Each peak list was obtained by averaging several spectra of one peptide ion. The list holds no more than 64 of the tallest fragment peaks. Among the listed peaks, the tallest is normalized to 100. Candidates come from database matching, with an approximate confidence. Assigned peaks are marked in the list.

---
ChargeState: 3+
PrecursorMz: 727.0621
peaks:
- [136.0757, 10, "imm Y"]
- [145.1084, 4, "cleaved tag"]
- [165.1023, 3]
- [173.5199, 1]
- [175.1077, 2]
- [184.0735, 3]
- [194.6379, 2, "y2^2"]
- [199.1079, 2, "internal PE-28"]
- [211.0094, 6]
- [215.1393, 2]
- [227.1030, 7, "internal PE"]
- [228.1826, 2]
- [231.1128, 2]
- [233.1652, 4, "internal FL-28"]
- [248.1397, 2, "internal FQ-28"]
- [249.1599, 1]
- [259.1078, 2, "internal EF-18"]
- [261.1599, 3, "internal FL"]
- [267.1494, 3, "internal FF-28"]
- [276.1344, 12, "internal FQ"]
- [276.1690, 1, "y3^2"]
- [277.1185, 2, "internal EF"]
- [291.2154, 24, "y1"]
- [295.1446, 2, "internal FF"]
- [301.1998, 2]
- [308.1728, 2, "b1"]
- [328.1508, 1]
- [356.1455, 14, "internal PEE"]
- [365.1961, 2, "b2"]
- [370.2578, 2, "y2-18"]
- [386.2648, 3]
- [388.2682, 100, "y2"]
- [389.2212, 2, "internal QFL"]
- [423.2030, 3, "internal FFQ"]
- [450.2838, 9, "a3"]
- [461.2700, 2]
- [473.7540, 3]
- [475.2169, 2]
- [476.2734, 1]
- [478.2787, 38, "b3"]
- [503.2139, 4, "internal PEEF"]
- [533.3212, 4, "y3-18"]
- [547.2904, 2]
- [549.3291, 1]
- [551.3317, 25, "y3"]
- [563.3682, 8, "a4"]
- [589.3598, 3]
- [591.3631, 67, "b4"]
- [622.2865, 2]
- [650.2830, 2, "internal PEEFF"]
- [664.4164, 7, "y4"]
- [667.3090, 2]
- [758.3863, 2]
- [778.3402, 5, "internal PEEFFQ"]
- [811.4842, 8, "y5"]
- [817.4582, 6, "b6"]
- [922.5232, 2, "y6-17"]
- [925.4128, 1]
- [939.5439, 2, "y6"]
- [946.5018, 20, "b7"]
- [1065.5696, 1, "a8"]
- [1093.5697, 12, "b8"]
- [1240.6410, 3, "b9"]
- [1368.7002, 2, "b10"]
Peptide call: [+144.1021]-YGLIPEEFFQFLYPK[+144.1021] (99%)
Elemental formula: C104[13C]6H155N19[15N]2O25; Monoisotopic mass: 2178.1645 Da

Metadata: In terms of species, the sample is from Plasmodium falciparum. For these spectra the fragmentation method was HCD.